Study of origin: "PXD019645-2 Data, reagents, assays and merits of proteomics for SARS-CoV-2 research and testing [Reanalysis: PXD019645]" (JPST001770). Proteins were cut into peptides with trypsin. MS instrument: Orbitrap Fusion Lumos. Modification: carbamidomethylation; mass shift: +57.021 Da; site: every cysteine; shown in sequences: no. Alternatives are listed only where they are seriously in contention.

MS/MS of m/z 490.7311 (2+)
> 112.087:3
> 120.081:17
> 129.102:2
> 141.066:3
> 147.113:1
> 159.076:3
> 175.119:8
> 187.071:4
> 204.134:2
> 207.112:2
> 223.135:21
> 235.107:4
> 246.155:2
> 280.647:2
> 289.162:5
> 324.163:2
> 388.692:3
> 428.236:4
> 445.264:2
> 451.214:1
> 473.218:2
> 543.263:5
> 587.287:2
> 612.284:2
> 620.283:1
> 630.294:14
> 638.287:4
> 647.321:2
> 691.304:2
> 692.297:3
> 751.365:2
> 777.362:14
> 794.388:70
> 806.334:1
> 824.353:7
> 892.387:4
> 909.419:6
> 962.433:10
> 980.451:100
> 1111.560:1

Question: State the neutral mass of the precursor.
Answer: 979.448 Da [(m/z − 1.00728) × 2].

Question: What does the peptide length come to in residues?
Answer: 8 residues long.

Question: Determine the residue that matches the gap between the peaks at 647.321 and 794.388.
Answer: The interval measures 147.067 and matches phenylalanine (F), residue mass 147.068.

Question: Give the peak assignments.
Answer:
mz,ion
112.087,R-NH3 immonium
120.081,F immonium
159.076,a2
175.119,y1
187.071,b2
207.112,internal-FS-CO
235.107,internal-FS
280.647,y4^2+
324.163,y5^2+
388.692,y6-H2O^2+
428.236,y3-NH3
445.264,y3
543.263,y4-NH3
630.294,y5-NH3
647.321,y5
777.362,y6-NH3
794.388,y6
806.334,b7
892.387,y7-NH3
909.419,y7
980.451,p

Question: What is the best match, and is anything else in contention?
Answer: ADFSDNRR [0.90]; else ADFSDRNR [0.05]
The order of two neighbouring residues is in doubt.

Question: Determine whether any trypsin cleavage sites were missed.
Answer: 1, located after R7.